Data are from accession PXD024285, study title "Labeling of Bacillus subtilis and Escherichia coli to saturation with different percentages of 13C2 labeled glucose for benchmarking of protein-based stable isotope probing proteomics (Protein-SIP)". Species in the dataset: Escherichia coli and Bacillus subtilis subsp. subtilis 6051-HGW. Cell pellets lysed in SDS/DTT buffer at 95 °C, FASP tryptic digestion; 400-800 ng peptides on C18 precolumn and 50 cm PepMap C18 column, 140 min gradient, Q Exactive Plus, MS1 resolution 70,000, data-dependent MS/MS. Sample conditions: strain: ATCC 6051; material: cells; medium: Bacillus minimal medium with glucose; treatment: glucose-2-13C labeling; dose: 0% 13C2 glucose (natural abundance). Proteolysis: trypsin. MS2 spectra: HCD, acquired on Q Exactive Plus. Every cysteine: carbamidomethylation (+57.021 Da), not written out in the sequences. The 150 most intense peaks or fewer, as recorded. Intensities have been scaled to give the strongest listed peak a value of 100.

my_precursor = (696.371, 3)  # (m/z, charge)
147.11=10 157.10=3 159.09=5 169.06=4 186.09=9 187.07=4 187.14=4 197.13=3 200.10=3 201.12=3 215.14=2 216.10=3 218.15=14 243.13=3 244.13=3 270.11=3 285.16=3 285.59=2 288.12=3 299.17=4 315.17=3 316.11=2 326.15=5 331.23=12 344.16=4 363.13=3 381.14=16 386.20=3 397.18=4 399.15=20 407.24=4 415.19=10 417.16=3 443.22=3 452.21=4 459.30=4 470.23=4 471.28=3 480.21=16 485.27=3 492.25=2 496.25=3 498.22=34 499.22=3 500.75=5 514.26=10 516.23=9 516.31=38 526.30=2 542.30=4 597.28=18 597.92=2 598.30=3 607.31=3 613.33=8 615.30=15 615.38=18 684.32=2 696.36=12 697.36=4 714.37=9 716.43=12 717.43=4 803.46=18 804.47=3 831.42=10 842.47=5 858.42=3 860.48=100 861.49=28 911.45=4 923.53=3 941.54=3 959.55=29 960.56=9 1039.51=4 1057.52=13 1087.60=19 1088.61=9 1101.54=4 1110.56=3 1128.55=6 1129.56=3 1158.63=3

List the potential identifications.
* EGETVVVSGAAGAVGSTVGQIAK [99%]

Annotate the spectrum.
860.48 (y9), 516.31 (y5), 498.22 (b5-H2O), 959.55 (y10), 861.49 (y9 M+1), 399.15 (b4-H2O), 1087.60 (y12), 803.46 (y8), 615.38 (y6), 597.28 (b6-H2O), 615.30 (b6), 218.15 (y2), 1057.52 (b12), 331.23 (y3), 716.43 (y7), 147.11 (y1), 960.56 (y10 M+1), 714.37 (b7), 516.23 (b5), 186.09 (int. GQ), 1088.61 (y12 M+1), 1128.55 (b13), 842.47 (y9-H2O), 169.06 (b2-H2O), 459.30 (y4), 299.17 (int. GQI), 911.45 (b10-H2O), 1039.51 (b12-H2O), 187.07 (b2), 717.43 (y7 M+1), 315.17 (int. VSGA), 201.12 (y2-NH3), 499.22 (b5-H2O M+1), 941.54 (y10-H2O), 1158.63 (y13), 216.10 (int. SGA), 288.12 (a3), 285.16 (int. VGQ), 471.28 (y10-H2O++), 157.10 (int. VG), 244.13 (int. VSG), 858.42 (b9), 417.16 (b4), 804.47 (y8 M+1), 1129.56 (b13 M+1), 200.10 (int. GAA), 386.20 (int. TVGQ), 316.11 (b3)

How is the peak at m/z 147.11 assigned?
m/z 147.11 is assigned as y1, that is, the last residue (K), charge 1+.

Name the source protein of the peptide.
Putative NADP-dependent oxidoreductase YfmJ (yfmJ, O34812, Bacillus subtilis), residues 145 to 167.